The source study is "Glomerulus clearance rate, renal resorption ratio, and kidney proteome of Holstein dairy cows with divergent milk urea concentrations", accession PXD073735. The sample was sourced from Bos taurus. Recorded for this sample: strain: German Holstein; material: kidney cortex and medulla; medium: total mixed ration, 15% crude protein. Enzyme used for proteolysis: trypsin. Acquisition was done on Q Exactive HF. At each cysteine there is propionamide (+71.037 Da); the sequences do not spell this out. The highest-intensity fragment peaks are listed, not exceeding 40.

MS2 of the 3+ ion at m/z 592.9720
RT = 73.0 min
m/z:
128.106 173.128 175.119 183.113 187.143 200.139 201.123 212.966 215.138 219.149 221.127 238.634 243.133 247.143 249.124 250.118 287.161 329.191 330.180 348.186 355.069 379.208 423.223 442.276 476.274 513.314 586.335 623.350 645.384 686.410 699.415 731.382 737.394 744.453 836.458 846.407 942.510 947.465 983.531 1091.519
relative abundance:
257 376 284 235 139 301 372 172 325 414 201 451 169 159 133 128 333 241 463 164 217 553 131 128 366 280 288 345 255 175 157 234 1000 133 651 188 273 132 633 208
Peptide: HAGLPPLGSTDSMALGPR
Estimated probability: 0.99
Runners-up: n/a
Monoisotopic mass: 1775.8989 Da | Bonds covered: 11 of 17 | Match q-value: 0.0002 | Protein match: Multidrug and toxin extrusion protein (SLC47A2, A0A3Q1MWZ9) | Position in protein: 468-485 | Neutral mass: 1775.894 Da
Peak identities: b4 379.208, b5^2+ 238.634, b6^2+ 287.161, y1 175.119, y5 513.314, y3 329.191, y7 731.382, y11 1091.519, y8 846.407, b7 686.410, y9 947.465, y4 442.276